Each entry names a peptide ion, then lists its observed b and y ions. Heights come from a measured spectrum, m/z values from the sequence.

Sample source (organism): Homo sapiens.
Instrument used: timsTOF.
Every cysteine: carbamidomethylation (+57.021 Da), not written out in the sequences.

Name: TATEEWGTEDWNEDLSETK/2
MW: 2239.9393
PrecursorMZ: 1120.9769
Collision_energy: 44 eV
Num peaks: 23
248.160 41 y2
377.203 45 y3
403.182 37 b4
464.235 51 y4
532.225 74 b5
577.319 25 y5
692.346 83 y6
718.304 100 b6
775.326 55 b7
821.389 27 y7
876.373 57 b8
935.432 28 y8
1005.416 49 b9
1120.443 29 b10
1121.511 30 y9
1236.538 17 y10
1306.522 57 b11
1365.580 36 y11
1420.565 18 b12
1466.628 21 y12
1523.650 25 y13
1549.608 14 b13
1664.635 16 b14

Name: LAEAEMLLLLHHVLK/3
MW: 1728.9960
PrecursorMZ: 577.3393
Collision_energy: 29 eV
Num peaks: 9
373.737 100 y6^2
633.383 58 y5
645.291 40 b6
746.467 27 y6
758.375 92 b7
808.963 70 y14^2
859.551 35 y7
871.459 63 b8
984.543 24 b9

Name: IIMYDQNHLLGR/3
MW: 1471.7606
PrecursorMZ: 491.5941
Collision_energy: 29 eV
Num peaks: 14
345.224 100 y3
419.238 25 y7^2
458.309 28 y4
476.752 31 y8^2
558.283 33 y9^2
595.367 13 y5
623.803 55 y10^2
680.346 19 y11^2
709.410 26 y6
764.365 14 b6
837.469 19 y7
952.496 60 y8
1015.467 18 b8
1115.559 22 y9

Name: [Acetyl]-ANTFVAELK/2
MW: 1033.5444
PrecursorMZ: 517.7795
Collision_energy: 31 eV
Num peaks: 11
228.098 41 b2
260.197 41 y2
329.146 49 b3
389.239 37 y3
460.277 49 y4
476.214 48 b4
559.345 45 y5
575.282 36 b5
706.413 60 y6
807.461 48 y7
921.504 100 y8

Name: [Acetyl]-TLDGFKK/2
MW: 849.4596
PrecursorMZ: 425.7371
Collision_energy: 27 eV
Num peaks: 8
257.150 59 b2
275.208 23 y2
422.276 33 y3
429.198 23 b4
479.298 21 y4
594.325 100 y5
704.361 16 b6
707.409 40 y6